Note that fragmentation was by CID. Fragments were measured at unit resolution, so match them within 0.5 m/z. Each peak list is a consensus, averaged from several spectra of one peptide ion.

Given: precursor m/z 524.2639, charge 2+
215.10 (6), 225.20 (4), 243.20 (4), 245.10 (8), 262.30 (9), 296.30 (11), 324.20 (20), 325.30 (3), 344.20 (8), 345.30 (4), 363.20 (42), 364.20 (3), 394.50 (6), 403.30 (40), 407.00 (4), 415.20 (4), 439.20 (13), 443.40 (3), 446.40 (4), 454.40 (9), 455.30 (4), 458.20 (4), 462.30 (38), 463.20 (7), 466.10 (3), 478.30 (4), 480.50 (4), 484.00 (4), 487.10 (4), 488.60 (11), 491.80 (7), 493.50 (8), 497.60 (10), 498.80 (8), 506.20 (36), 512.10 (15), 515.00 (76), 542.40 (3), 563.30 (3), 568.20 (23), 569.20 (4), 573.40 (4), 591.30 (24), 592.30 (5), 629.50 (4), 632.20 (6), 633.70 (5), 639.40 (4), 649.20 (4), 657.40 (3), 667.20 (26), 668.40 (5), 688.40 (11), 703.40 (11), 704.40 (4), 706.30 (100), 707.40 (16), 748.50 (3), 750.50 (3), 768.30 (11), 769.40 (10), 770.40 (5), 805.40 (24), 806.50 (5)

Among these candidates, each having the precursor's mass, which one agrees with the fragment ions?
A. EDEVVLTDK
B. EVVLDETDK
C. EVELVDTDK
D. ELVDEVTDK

ELVDEVTDK, choice D.

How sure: 0.99
Peak annotations: 706.30 y6; 515.00 precursor-H2O(2+); 363.20 y3; 403.30 y7(2+); 462.30 y4; 805.40 y7; 591.30 y5; 568.20 b5-H2O; 324.20 b3-H2O; 707.40 y6 iso1; 439.20 b4-H2O; 688.40 y6-H2O; 768.30 b7-H2O; 296.30 y5(2+); 262.30 y2; 245.10 y2-NH3; 463.20 y4 iso1; 215.10 a2; 806.50 y7 iso1; 592.30 y5 iso1; 569.20 b5-H2O iso1; 243.20 b2; 225.20 b2-H2O; 364.20 y3 iso1; 657.40 a6